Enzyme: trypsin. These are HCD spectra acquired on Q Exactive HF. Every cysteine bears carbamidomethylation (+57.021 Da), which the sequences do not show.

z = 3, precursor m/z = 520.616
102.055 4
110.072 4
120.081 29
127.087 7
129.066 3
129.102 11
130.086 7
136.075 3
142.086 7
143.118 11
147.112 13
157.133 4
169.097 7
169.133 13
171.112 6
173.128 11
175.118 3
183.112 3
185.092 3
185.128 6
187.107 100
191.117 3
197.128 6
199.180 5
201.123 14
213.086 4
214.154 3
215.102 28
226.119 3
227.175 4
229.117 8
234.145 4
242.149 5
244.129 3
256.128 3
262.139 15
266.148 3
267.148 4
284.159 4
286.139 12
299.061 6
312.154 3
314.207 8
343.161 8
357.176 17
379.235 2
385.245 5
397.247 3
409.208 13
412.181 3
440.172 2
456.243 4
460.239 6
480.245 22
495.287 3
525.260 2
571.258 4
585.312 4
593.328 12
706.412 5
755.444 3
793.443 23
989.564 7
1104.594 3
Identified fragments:
147.112	y1 +K
262.139	y2 +D
409.208	y3 +F
480.245	y4 +A
593.328	y5 +I
706.412	y6 +L
793.443	y7 +S
989.564	y9 +PV
495.287	y9²⁺
1104.594	y10 +D
215.102	b2 +DV
286.139	b3 +A
343.161	b4 +G
456.243	b5 +I
129.102	y1-H2O
130.086	y1-NH3
244.129	y2-H2O
187.107	a2
129.066	int. AG
143.118	int. VA-CO
157.133	int. IA-CO
169.133	int. PV-CO
171.112	int. VA
173.128	int. SL-CO
183.112	int. SL-H2O
185.092	int. DP-CO
185.128	int. IA
197.128	int. PV
199.180	int. LI-CO
201.123	int. SL
213.086	int. DP
227.175	int. LI
229.117	int. ID
242.149	int. AGI
266.148	int. PVS-H2O
284.159	int. PVS
312.154	int. DPV
314.207	int. SLI
357.176	int. AGID
385.245	int. SLIA
397.247	int. PVSL
120.081	immonium F
Top hit: DVAGIDPVSLIAFDK (confidence 99%)
Mods: none | Formula: C71H114N16O23 | Monoisotopic mass: 1558.8243 Da | Backbone bonds with an ion: 12 of 14 | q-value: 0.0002